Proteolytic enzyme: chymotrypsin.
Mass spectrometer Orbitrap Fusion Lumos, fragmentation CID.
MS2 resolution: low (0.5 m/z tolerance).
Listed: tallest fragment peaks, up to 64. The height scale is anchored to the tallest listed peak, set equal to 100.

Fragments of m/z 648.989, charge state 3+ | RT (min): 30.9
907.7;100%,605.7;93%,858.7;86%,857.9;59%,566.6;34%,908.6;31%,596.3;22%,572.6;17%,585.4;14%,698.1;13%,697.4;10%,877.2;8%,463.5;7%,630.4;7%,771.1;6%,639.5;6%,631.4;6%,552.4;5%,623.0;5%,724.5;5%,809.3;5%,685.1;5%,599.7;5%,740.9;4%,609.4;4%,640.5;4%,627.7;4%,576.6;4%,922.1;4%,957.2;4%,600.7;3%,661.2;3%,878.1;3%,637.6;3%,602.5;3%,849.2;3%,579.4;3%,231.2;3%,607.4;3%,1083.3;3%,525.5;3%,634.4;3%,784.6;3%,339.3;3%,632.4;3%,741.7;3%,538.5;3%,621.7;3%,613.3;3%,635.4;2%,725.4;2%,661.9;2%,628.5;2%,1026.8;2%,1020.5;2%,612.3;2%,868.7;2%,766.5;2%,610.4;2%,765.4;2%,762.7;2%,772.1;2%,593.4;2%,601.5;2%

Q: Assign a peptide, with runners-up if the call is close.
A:
- KGETKAFYPEEISSM[+15.9949]VL, confident

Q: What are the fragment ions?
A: y2+ at 231.2, y5+ at 552.4, b15+++ at 572.6, b16+++ at 605.7, b12++ at 697.4, b13++ at 740.9, y13++ at 765.4, b15++ at 857.9, b16++ at 907.7, y9+ at 1020.5

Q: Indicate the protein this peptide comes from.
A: Heat shock 70 kDa protein 1A (HSPA1A, P0DMV8), residues 108 to 124.